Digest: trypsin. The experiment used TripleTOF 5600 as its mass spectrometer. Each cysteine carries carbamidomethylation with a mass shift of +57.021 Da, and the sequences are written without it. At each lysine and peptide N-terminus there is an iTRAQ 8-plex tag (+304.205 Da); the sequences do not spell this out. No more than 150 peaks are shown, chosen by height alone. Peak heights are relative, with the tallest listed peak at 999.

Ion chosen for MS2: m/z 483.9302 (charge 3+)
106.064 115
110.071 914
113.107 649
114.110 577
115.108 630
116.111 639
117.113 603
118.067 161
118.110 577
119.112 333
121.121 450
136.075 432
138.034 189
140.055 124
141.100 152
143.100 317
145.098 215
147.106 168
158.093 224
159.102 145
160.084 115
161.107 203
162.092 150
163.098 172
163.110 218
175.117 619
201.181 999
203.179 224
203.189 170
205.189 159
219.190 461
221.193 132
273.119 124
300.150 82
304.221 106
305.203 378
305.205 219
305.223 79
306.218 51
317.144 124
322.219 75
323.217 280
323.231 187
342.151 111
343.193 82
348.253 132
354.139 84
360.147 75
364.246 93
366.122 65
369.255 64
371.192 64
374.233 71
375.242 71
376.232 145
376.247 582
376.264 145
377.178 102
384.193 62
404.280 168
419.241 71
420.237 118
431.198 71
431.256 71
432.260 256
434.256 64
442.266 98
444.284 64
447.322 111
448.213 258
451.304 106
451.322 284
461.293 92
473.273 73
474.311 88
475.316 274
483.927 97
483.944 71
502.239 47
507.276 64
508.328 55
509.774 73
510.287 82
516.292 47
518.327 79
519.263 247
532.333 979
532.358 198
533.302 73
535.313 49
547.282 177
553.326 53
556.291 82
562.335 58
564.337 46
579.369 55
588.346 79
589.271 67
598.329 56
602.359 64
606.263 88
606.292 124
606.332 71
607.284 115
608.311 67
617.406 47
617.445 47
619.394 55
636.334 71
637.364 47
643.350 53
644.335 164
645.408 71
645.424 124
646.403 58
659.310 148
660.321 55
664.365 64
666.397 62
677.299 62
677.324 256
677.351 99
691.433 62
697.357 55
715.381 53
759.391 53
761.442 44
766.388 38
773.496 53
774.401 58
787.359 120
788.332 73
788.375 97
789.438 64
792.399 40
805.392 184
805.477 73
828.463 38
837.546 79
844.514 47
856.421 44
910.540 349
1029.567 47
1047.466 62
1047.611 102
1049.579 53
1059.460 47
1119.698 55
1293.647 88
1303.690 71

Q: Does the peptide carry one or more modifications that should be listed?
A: No modifications to list.

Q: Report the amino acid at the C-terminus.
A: That is arginine (R).

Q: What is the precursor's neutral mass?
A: 1448.769 Da, found by subtracting 1.00728 from the m/z and multiplying the difference by 3.

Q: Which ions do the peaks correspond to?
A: 175.12 y1; 377.18 y3; 448.21 y4; 606.29 y6; 677.32 y7; 805.39 y8; 376.25 b1; 475.32 b2; 532.33 b3; 645.42 b4; 773.50 b5; 844.51 b6; 158.09 y1-NH3; 273.12 y2-NH3; 360.15 y3-NH3; 659.31 y7-H2O; 787.36 y8-H2O; 348.25 a1; 447.32 a2; 317.14 int. SAAS; 113.11 reporter ion; 114.11 reporter ion; 115.11 reporter ion; 116.11 reporter ion; 117.11 reporter ion; 118.11 reporter ion; 119.11 reporter ion; 121.12 reporter ion

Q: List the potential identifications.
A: AVGIQASAASDR
Chance of being right: 90%

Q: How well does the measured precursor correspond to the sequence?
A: The calculated value is m/z 483.9369, and the resulting error is -13.9 ppm.